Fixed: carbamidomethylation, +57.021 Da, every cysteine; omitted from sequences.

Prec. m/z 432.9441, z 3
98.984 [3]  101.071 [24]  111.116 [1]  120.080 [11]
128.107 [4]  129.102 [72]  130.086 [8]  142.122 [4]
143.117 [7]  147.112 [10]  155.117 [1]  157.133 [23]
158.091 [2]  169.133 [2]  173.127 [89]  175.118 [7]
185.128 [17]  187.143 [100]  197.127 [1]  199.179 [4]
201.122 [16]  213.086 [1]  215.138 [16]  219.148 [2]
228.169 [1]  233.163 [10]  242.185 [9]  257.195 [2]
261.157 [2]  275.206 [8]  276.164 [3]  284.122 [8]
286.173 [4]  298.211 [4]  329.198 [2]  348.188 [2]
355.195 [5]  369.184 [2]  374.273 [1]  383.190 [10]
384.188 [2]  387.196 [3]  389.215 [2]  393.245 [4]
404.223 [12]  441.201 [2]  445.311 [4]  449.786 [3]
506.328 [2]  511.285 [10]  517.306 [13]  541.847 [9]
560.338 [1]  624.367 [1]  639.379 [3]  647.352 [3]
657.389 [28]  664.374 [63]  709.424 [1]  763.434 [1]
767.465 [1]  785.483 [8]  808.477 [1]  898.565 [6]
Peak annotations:
147.112,y1 +K
275.206,y2 +K
374.273,y3 +V
445.311,y4 +A
560.338,y5 +D
657.389,y6 +P
329.198,y6^2+
785.483,y7 +K
393.245,y7^2+
898.565,y8 +I
449.786,y8^2+
506.328,y9^2+ +I
541.847,y10^2+ +A
215.138,b2 +TL
286.173,b3 +A
129.102,y1-H2O
130.086,y1-NH3
257.195,y2-H2O
639.379,y6-H2O
197.127,b2-H2O
187.143,a2
284.122,internal PDA
298.211,internal LAI
383.190,internal PDAV
511.285,internal PDAVK
Assignment: TLAIIKPDAVKK
Est. probability: 0.99
Calculated mass: 1295.8177 Da
Share of listed intensity explained: 47%
Organism: Nitrospira moscoviensis
Measured neutral mass: 1295.810 Da

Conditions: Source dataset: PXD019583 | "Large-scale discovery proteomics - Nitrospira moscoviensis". Organism: Nitrospira moscoviensis. Sample details: run type: fraction series; strain: M-1; genome: NZ_CP011801.1; material: cells; medium: NOB mineral salts medium with nitrite; setting: membrane bioreactor, steady state; extract: soluble protein fraction, high pH reversed-phase fractionated; fraction: high pH fraction 5. Proteolytic enzyme: trypsin. Measurements were performed with Q Exactive as the instrument.